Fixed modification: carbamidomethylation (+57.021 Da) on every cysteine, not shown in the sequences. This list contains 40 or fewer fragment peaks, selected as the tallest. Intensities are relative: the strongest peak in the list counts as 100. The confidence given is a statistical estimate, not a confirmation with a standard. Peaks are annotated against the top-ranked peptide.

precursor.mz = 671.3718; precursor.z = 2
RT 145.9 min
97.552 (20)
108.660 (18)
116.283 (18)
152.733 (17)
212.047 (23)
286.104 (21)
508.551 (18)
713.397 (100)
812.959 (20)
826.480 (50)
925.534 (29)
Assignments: y6 = 713.397; y7 = 826.480; y8 = 925.534; b3-H2O = 286.104
Candidate peptides:
- TDSLVLPAQELR - 90%
Modified residues: none
Molecular formula: C58H100N16O20
Theoretical neutral mass: 1340.7300 Da
Precursor error: -0.7 ppm
Intensity explained: 60%
Bonds covered: 3 of 11
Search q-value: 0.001
Protein match: Matrilin-3 (MATN3, A0A2B4SV97)
Residues: 149-160
Measured neutral mass: 1340.729 Da
Cleavage: one end was not made by the enzyme

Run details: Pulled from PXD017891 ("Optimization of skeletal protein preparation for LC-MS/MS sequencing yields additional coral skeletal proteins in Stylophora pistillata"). The origin of the sample is Stylophora pistillata. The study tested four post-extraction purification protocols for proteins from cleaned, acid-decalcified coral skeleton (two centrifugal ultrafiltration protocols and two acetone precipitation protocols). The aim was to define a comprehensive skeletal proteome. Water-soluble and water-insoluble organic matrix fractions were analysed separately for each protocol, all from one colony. Sample conditions: material: skeleton organic matrix; extract: water-insoluble organic matrix (ISOM). Cleavage enzyme: trypsin. The mass spectrometer used for acquisition was Orbitrap Fusion Lumos.